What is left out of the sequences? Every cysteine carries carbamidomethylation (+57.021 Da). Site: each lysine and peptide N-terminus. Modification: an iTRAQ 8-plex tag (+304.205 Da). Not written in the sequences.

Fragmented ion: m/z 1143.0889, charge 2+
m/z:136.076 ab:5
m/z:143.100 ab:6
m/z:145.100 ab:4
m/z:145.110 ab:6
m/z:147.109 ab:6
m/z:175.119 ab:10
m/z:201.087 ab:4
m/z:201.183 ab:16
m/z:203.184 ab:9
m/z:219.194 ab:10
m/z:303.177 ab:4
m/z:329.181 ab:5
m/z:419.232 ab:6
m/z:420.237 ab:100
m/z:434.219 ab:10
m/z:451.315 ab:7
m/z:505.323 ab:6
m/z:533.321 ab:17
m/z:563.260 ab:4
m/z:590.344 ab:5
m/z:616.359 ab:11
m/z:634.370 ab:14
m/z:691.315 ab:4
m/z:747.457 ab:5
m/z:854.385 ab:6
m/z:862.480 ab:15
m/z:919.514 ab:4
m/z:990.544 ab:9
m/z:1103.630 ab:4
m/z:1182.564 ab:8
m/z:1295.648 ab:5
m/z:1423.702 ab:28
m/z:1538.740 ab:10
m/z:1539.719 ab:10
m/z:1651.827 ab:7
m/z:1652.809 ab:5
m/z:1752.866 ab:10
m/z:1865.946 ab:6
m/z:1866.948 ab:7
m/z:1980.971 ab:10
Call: DITIN[+0.9840]GAISQLYQEMAGR (confident, 99%)
Molecular formula: C91[13C]7H161N26[15N]O33S; Precursor error: -1.9 ppm; Bonds covered: 14 of 17; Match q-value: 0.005; Precursor neutral mass: 2284.163 Da; Order taken from the database: S9-L11, A16-G17
Assigned peaks:
136.076 Imm-Y
175.119 y1
303.177 y3
329.181 internal ISQ
420.237 b1
434.219 y4
505.323 a2
533.321 b2
563.260 y5
616.359 b3-H2O
634.370 b3
691.315 y6
747.457 b4
854.385 y7
862.480 b5
919.514 b6
990.544 b7
1103.630 b8
1182.564 y10
1295.648 y11
1423.702 y13
1538.740 y14
1651.827 y15
1752.866 y16
1865.946 y17
1866.948 y17 iso1

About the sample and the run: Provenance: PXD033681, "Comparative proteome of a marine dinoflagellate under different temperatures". The sample comes from Prorocentrum donghaiense. Protein digestion was performed with trypsin. Mass spectrometer: Q Exactive. Fragmentation method: HCD.